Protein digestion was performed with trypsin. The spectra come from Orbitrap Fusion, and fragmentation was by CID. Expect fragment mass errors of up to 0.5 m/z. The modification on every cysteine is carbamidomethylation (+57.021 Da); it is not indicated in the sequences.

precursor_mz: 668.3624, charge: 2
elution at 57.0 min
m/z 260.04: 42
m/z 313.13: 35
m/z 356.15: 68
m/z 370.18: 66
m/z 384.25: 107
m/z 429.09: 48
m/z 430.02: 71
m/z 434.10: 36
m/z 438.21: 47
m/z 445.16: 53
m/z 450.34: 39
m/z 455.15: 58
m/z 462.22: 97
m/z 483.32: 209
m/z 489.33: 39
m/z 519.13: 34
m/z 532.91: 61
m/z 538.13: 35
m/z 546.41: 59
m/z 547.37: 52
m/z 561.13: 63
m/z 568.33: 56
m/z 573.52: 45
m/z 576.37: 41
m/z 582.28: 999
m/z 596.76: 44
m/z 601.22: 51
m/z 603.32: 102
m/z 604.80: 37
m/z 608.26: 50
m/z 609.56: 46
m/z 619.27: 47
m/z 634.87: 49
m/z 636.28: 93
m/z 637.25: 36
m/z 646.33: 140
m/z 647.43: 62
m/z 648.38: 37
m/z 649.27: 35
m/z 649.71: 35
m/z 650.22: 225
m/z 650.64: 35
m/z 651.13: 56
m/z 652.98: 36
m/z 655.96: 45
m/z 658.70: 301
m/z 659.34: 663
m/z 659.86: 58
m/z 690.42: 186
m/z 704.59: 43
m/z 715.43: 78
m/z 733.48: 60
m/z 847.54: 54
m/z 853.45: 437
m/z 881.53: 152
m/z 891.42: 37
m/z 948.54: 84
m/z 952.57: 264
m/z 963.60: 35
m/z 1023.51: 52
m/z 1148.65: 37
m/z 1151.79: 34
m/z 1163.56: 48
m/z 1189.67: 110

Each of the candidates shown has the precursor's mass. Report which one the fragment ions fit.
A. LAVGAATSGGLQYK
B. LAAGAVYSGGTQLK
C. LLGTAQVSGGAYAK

B

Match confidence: very high, 99%
Fragment matches: 489.33: y4+ | 546.41: y5+ | 603.32: y6+ | 690.42: y7+ | 853.45: y8+ | 952.57: y9+ | 1023.51: y10+ | 576.37: y12++ | 313.13: b4+ | 384.25: b5+ | 483.32: b6+ | 646.33: b7+ | 733.48: b8+ | 847.54: b10+ | 948.54: b11+ | 1189.67: b13+ | 715.43: b8-H2O+ | 659.34: prec-H2O++ | 647.43: b7+ isotope